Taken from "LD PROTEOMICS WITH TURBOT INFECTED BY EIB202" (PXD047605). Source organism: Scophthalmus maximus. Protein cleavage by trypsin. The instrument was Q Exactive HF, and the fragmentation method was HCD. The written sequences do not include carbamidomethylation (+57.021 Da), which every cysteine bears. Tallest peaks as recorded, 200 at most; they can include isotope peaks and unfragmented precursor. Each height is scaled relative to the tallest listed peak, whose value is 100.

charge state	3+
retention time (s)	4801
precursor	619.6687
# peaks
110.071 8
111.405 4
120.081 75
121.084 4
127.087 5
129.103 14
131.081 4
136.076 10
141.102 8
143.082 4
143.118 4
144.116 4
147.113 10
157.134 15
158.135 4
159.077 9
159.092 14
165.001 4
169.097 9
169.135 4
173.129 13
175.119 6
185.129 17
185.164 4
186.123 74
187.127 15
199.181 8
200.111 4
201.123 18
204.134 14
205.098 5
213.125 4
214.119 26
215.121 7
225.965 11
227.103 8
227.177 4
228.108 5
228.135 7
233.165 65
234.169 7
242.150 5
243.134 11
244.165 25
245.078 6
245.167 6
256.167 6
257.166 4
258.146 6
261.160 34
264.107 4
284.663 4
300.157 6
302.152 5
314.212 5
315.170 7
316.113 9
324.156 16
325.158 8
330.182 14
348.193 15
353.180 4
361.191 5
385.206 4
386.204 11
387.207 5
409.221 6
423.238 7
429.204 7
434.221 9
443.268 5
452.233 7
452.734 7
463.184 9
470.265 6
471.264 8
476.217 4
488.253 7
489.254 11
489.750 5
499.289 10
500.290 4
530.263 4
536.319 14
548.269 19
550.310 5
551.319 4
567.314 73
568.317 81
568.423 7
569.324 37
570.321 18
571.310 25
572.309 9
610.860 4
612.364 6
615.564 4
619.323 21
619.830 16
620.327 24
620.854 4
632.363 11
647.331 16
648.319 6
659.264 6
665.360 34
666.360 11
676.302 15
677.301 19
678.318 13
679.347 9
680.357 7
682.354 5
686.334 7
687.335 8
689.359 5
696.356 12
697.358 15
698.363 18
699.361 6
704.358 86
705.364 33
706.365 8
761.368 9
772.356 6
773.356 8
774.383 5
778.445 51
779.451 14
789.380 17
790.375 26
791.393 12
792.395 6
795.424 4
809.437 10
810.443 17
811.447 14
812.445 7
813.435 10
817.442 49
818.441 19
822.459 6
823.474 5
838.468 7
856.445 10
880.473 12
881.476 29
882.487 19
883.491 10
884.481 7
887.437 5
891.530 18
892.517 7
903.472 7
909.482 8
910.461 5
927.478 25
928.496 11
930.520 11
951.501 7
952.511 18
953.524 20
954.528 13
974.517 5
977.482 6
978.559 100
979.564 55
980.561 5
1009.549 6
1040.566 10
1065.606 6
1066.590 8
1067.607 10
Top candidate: SAVQILEDALLGVNTEGK
Assignment confidence: confident, 99%
Modified residues: none; Mass error: -2.6 ppm; Explained intensity: 22%; Cleavages seen: 14 of 17; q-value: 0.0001; Residues the ladder does not order: S1-A2, E7-D8, T15-E16
Assigned peaks:
704.358 y7
186.123 y2-H2O
817.442 y8
705.364 y7 13C
927.478 b9
548.269 y5
818.441 y8 13C
647.331 y6
187.127 y2-H2O 13C
204.134 y2
129.103 y1-H2O
386.204 b4
930.520 y9
856.445 b8
499.289 b5
147.113 y1
1040.566 b10
159.077 b2
434.221 y4
706.365 y7 13C2
909.482 b9-H2O
687.335 y7-NH3
315.170 y3-H2O
612.364 b6
409.221 y8^2
258.146 b3
910.461 b9-NH3
387.207 b4 13C
500.290 b5 13C
530.263 y5-H2O
131.081 a2
Further peaks fit a co-eluting peptide: NVFDEAILAALEPPEPK/3 at m/z 618.33, with b2 214.119, y2 244.165, y4 470.265, b4 476.217, y5 567.314, y6 696.356, b7 789.380, y7 809.437, y8 880.473